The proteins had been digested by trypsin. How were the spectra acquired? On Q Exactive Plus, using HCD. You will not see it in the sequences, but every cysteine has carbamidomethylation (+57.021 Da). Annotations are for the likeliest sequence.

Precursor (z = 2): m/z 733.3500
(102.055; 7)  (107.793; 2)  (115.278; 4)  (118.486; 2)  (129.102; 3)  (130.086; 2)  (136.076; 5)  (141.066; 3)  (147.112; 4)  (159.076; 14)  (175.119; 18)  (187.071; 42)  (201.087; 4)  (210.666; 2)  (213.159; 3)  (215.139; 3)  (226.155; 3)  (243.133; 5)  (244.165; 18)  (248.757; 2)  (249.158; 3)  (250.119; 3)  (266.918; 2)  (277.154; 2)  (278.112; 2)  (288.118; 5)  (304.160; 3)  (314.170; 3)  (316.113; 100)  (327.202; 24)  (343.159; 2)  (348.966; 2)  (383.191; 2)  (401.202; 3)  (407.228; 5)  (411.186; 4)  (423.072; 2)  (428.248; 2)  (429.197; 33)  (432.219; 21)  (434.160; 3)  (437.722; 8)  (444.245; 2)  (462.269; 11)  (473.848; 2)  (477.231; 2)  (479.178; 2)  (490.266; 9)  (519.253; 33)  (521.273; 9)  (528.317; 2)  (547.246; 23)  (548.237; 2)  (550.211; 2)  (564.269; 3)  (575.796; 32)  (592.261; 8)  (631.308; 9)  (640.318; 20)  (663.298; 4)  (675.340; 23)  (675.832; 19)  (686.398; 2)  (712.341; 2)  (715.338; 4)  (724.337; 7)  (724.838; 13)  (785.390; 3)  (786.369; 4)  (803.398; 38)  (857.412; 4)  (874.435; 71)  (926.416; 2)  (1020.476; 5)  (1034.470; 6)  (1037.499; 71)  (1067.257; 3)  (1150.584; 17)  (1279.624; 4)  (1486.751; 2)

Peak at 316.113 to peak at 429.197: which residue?
The gap amounts to 113.084; the matching residue is leucine or isoleucine (L/I) at residue mass 113.084.

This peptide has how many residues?
Its length is 12 residues.

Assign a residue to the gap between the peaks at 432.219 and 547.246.
The residue mass of aspartate (D) is 115.027, which matches the gap of 115.027.

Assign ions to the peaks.
y1 +R = 175.12 | y2 +E = 304.16 | y3 +Q = 432.22 | y4 +D = 547.25 | y5 +K = 675.34 | y6 +Q = 803.40 | y7 +A = 874.44 | y7++ = 437.72 | y8 +Y = 1037.50 | y8++ = 519.25 | y9 +L = 1150.58 | y9++ = 575.80 | y10 +E = 1279.62 | y10++ = 640.32 | y11++ +A = 675.83 | b2 +DA = 187.07 | b3 +E = 316.11 | b4 +L = 429.20 | b5 +Y = 592.26 | b6 +A = 663.30 | b9 +QKD = 1034.47 | y6-H2O = 785.39 | y6-NH3 = 786.37 | y7-NH3 = 857.41 | y8-NH3 = 1020.48 | y10-H2O++ = 631.31 | b4-H2O = 411.19 | a2 = 159.08 | a3 = 288.12 | a4 = 401.20 | a5 = 564.27 | prec-H2O++ = 724.34 | prec-NH3++ = 724.84 | int(AE) = 201.09 | int(EL-CO) = 215.14 | int(EL) = 243.13 | int(LY-CO) = 249.16 | int(LY) = 277.15 | int(AEL) = 314.17 | int(AELY) = 477.23 | E immonium = 102.06 | Y immonium = 136.08

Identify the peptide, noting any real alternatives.
DAELYAQKDQER (99%)

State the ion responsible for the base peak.
The identity of the m/z 316.113 peak is b3: the first 3 residues (DAE), charge 1+.

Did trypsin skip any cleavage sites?
1; cleavage was missed after K8.

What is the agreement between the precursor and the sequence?
m/z calculated: 733.3495. Resulting error: +0.7 ppm.

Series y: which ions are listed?
y1, y2, y3, y4, y5, y6, y7, y8, y9, y10 and y11.